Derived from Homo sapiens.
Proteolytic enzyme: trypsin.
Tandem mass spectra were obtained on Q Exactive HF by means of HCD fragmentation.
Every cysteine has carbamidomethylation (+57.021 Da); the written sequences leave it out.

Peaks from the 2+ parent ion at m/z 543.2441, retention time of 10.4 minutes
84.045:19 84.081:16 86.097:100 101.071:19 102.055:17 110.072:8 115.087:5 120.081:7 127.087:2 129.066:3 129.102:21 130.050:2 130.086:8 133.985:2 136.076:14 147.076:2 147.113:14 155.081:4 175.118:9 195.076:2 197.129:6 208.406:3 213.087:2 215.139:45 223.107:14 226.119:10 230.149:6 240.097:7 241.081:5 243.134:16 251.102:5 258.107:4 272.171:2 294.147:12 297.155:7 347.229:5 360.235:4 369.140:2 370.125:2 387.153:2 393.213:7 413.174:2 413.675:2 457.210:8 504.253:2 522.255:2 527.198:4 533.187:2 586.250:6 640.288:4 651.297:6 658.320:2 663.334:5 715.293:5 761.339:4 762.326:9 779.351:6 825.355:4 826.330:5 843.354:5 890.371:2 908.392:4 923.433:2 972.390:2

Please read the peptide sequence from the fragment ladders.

The precursor m/z of 543.2441 at charge 2+ translates to a neutral mass of 1084.474 Da.

Stepping through the y ions from the C-terminus, beginning from water plus a proton (19.018):
y1 147.113: +128.095 = K
y2 294.147: +147.034 = M(+15.99)
y3 457.210: +163.063 = Y
y4 586.250: +129.040 = E
y5 715.293: +129.043 = E
y6 843.354: +128.061 = Q
y7 972.390: +129.036 = E
MH+ exceeds the last y ion by 113.09, corresponding to L/I

The assignment is LEQEEYM(+15.99)K, and calculation gives its mass as 1084.475 Da. The ladders do not distinguish L from I.

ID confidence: 99%
Labelled peaks: [(86.10, "immonium L/I"), (215.14, "a2"), (129.10, "y1-H2O"), (84.05, "immonium E-H2O"), (101.07, "immonium Q"), (102.06, "immonium E"), (243.13, "b2"), (84.08, "immonium K-NH3"), (147.11, "y1"), (136.08, "immonium Y"), (294.15, "y2"), (457.21, "y3"), (130.09, "y1-NH3"), (240.10, "int. EQ-H2O"), (393.21, "y3-CH4SO"), (779.35, "y6-CH4SO"), (230.15, "y2-CH4SO"), (586.25, "y4"), (651.30, "y5-CH4SO"), (826.33, "y6-NH3"), (843.35, "y6"), (715.29, "y5"), (258.11, "int. EQ"), (908.39, "y7-CH4SO"), (972.39, "y7"), (522.26, "y4-CH4SO"), (413.68, "y6-H2O 2+ isotope"), (413.17, "y6-H2O 2+")]